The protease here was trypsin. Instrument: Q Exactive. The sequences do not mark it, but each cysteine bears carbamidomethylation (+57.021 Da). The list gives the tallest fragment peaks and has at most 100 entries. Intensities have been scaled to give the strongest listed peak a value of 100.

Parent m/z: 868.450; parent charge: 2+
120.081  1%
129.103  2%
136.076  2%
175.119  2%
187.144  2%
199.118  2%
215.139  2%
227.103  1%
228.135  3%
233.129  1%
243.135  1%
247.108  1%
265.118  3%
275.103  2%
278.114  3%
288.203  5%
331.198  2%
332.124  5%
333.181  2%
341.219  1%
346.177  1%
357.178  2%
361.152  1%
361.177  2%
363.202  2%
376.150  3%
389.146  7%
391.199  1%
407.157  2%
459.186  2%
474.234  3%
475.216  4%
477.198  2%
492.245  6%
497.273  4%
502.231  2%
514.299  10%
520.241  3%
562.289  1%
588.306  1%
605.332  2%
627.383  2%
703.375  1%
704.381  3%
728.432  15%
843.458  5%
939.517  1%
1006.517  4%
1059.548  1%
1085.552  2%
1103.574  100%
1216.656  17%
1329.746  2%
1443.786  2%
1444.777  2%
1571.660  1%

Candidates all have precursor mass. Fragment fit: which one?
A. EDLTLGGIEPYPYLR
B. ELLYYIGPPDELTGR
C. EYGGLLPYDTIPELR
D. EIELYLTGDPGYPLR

C

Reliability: 99%
Marked peaks: y1 175.12, y2 288.20, y4 514.30, y5 627.38, y6 728.43, y7 843.46, y8 1006.52, y9 1103.57, y10 1216.66, y11 1329.75, y13 1443.79, b4 407.16, b5 520.24, y4-NH3 497.27, b2-H2O 275.10, b3-H2O 332.12, b4-H2O 389.15, b5-H2O 502.23, a2 265.12, a5 492.25, TI-CO internal 187.14, TI internal 215.14, PE internal 227.10, GGL internal 228.14, EL internal 243.14, YGG internal 278.11, GGLL internal 341.22, PYD internal 376.15, YGGL internal 391.20, PYDT internal 477.20, immonium Y 136.08, y13 isotope 1444.78